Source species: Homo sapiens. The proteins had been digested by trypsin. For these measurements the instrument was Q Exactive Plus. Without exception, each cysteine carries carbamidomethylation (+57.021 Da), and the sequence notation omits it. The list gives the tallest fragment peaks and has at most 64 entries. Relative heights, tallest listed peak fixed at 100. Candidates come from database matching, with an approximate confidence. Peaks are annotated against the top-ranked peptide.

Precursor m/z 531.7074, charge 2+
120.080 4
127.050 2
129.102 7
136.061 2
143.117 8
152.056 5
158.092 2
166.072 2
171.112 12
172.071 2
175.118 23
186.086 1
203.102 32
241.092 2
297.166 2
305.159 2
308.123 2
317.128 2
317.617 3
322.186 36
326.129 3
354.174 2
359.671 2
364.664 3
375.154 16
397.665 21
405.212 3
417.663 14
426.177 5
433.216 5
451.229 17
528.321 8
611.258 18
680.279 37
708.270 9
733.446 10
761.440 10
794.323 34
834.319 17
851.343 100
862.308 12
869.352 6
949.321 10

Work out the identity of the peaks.
175.118 -> y1 +R | 322.186 -> y2 +F | 451.229 -> y3 +E | 611.258 -> y4 +C | 949.321 -> y7 +GNS[+79.9663] | 171.112 -> b2 +LG | 158.092 -> y1-NH3 | 305.159 -> y2-NH3 | 433.216 -> y3-H2O | 680.279 -> y5-H3PO4 | 794.323 -> y6-H3PO4 | 397.665 -> y6-H3PO4²⁺ | 851.343 -> y7-H3PO4 | 426.177 -> y7-H3PO4²⁺ | 354.174 -> b4-H3PO4 | 143.117 -> a2 | 172.071 -> int(GN) | 120.080 -> F immonium

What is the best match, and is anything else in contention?
1. LGNS[+79.9663]CEFR - 99%